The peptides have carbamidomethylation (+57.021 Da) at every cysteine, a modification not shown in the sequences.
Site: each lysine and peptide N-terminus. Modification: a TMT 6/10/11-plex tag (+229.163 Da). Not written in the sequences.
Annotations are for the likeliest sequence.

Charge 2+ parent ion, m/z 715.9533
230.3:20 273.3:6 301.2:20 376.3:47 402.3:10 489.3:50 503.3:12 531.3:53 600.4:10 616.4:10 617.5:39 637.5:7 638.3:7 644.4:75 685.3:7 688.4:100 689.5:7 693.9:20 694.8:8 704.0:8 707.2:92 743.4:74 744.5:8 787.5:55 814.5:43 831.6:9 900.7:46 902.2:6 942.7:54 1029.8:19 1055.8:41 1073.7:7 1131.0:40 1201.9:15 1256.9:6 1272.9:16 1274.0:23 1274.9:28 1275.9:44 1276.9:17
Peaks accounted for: 376.3: y1 +K | 489.3: y2 +L | 617.5: y3 +Q | 688.4: y4 +A | 787.5: y5 +V | 900.7: y6 +L | 1029.8: y7 +E | 1131.0: y8 +T | 301.2: b1 +A | 402.3: b2 +T | 531.3: b3 +E | 644.4: b4 +L | 743.4: b5 +V | 814.5: b6 +A | 942.7: b7 +Q | 1055.8: b8 +L | 600.4: y3-NH3 | 273.3: a1 | 503.3: a3 | 616.4: a4 | 707.2: parent-H2O^2 | 689.5: y4 iso1 | 744.5: b5 iso1
Candidates:
#1 ATELVAQLK: 0.99
PTMs: only the fixed ones | Molecular formula: C59[13C]8H117N13[15N]2O18 | Precursor mass error: +0.7 ppm | Bonds covered: 8 of 8 | Source protein: Alpha-actinin A (PAPYR_10900, A0ABQ8U4V7) | Protein's organism: Paratrimastix pyriformis | Order not shown by the fragments: none

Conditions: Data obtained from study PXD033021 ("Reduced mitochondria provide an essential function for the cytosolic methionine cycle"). The sample was sourced from Paratrimastix pyriformis. Recorded for this sample: material: cells; tmt channels: differential centrifugation subcellular fractions (LOPIT). The digestion used trypsin. Recorded with CID fragmentation (instrument: Orbitrap Fusion). MS2 resolution: low (0.5 m/z tolerance).